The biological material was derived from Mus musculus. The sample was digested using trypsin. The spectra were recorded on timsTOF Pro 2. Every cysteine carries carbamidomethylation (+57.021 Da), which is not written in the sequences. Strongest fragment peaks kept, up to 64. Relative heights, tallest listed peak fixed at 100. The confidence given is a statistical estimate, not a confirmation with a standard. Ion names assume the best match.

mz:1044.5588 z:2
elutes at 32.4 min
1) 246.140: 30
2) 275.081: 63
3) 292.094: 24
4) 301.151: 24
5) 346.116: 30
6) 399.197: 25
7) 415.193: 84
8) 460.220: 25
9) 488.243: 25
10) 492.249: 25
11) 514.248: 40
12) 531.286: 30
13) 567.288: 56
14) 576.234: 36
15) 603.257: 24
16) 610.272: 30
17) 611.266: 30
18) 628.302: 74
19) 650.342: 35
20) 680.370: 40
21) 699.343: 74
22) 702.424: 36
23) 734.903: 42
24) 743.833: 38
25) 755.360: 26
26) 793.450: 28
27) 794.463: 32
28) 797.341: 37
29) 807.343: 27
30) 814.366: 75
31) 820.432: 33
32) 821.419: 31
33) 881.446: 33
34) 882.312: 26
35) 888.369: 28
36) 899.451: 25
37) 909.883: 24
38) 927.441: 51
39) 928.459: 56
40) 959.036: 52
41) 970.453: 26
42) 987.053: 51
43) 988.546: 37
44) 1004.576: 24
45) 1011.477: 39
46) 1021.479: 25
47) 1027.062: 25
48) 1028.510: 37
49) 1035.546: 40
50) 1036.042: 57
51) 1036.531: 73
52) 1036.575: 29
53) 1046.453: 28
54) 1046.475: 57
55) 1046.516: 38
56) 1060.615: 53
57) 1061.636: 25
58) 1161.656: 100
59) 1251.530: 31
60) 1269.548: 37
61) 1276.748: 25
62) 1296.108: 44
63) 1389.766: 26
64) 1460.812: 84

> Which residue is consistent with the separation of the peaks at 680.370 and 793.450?
The peaks are 113.080 apart, matching leucine or isoleucine (L/I) with residue mass 113.084.

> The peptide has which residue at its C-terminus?
R (arginine).

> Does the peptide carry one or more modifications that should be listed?
None.

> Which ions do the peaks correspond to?
567.288 = y4, 680.370 = y5, 793.450 = y6, 1060.615 = y9, 1161.656 = y10, 1389.766 = y12, 1460.812 = y13, 987.053 = y18²⁺, 301.151 = b3, 415.193 = b4, 628.302 = b6, 699.343 = b7, 814.366 = b8, 927.441 = b9, 1028.510 = b10, 797.341 = b8-NH3, 1011.477 = b10-NH3, 899.451 = a9, 1035.546 = precursor-H2O²⁺, 1036.042 = precursor-NH3²⁺, 399.197 = internal-NNVA

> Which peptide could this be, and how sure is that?
DGKNNVADITGPIILQTYR
Est. probability: 0.99

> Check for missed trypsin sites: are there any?
Uncut after K3; total 1.